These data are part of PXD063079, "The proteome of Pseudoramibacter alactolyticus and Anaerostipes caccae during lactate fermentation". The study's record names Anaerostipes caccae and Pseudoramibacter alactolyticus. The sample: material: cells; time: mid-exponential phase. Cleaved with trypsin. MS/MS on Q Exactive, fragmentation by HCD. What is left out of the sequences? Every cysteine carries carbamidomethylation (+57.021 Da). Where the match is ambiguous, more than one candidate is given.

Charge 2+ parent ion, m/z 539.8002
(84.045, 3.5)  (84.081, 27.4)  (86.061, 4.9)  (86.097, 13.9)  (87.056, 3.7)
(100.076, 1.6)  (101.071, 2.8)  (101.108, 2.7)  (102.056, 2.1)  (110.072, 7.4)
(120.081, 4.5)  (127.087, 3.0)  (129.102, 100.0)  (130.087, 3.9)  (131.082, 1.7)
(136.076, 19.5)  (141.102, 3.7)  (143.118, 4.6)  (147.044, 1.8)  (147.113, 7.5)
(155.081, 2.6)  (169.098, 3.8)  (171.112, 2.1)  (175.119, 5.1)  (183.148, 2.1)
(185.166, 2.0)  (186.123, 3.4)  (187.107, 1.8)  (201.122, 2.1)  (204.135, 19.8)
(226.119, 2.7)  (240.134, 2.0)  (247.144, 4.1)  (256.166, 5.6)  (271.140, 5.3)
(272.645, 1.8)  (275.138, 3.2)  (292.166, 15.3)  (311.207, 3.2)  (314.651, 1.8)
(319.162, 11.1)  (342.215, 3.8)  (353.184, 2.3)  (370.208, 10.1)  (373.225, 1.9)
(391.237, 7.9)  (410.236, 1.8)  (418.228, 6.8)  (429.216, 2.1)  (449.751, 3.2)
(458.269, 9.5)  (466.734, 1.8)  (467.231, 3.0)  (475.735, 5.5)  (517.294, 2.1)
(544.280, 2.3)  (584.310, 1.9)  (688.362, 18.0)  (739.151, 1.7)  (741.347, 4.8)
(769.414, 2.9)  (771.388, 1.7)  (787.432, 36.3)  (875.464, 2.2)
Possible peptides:
1. YKVGNVVDGK | 99%
Modified residues: none | Elemental formula: C48H79N13O15 | Mass error: +3.7 ppm | Intensity explained: 72% | Bonds covered: 8 of 9 | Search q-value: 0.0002 | From protein: 4-hydroxy-3-methylbut-2-enyl diphosphate reductase (ispH, B0MJ43)
Explained peaks:
(84.045, 3.5)[?]  (84.081, 27.4)[immonium K-NH3]  (86.061, 4.9)[?]  (86.097, 13.9)[?]  (87.056, 3.7)[immonium N]
(100.076, 1.6)[?]  (101.071, 2.8)[?]  (101.108, 2.7)[immonium K]  (102.056, 2.1)[?]  (110.072, 7.4)[?]
(120.081, 4.5)[?]  (127.087, 3.0)[?]  (129.102, 100.0)[y1-H2O]  (130.087, 3.9)[y1-NH3]  (131.082, 1.7)[?]
(136.076, 19.5)[immonium Y]  (141.102, 3.7)[?]  (143.118, 4.6)[?]  (147.044, 1.8)[?]  (147.113, 7.5)[y1]
(155.081, 2.6)[?]  (169.098, 3.8)[?]  (171.112, 2.1)[?]  (175.119, 5.1)[?]  (183.148, 2.1)[?]
(185.166, 2.0)[?]  (186.123, 3.4)[y2-H2O]  (187.107, 1.8)[y2-NH3]  (201.122, 2.1)[?]  (204.135, 19.8)[y2]
(226.119, 2.7)[?]  (240.134, 2.0)[?]  (247.144, 4.1)[?]  (256.166, 5.6)[?]  (271.140, 5.3)[int VGN]
(272.645, 1.8)[b5-H2O^2+]  (275.138, 3.2)[b2-NH3]  (292.166, 15.3)[b2]  (311.207, 3.2)[?]  (314.651, 1.8)[?]
(319.162, 11.1)[y3]  (342.215, 3.8)[?]  (353.184, 2.3)[?]  (370.208, 10.1)[int VGNV]  (373.225, 1.9)[b3-H2O]
(391.237, 7.9)[b3]  (410.236, 1.8)[?]  (418.228, 6.8)[y4]  (429.216, 2.1)[?]  (449.751, 3.2)[y9-NH3^2+]
(458.269, 9.5)[y9^2+]  (466.734, 1.8)[?]  (467.231, 3.0)[?]  (475.735, 5.5)[?]  (517.294, 2.1)[y5]
(544.280, 2.3)[?]  (584.310, 1.9)[?]  (688.362, 18.0)[y7]  (739.151, 1.7)[?]  (741.347, 4.8)[?]
(769.414, 2.9)[y8-H2O]  (771.388, 1.7)[?]  (787.432, 36.3)[y8]  (875.464, 2.2)[b8]